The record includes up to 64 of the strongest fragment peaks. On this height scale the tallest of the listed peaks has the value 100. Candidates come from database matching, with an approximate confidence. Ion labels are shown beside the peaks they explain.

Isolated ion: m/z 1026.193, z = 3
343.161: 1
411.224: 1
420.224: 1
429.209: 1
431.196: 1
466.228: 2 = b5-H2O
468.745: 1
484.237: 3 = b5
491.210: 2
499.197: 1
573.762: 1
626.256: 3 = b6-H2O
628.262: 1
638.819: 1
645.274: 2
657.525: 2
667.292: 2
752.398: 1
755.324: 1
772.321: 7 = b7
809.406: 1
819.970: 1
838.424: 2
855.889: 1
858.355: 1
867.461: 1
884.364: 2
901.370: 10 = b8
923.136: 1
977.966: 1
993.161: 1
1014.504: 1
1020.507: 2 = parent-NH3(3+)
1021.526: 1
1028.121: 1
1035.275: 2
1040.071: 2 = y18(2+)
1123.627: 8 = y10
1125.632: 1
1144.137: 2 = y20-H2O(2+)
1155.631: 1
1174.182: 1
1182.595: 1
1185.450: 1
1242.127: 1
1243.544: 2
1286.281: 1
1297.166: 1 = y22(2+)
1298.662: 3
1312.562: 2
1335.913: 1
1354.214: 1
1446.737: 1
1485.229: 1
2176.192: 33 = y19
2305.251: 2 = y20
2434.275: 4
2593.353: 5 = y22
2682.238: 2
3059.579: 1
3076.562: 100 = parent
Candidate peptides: {"GPDTIC(cam)QEPPFPTWTLLPTAHSQTLLR": "60%"}

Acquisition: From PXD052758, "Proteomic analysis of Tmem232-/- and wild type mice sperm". Taxon: Mus musculus. The proteins underwent trypsin digestion. Instrument for these spectra: timsTOF Pro. The peak lists were processed by MaxQuant, which moves fragments of known charge to their 1+ m/z.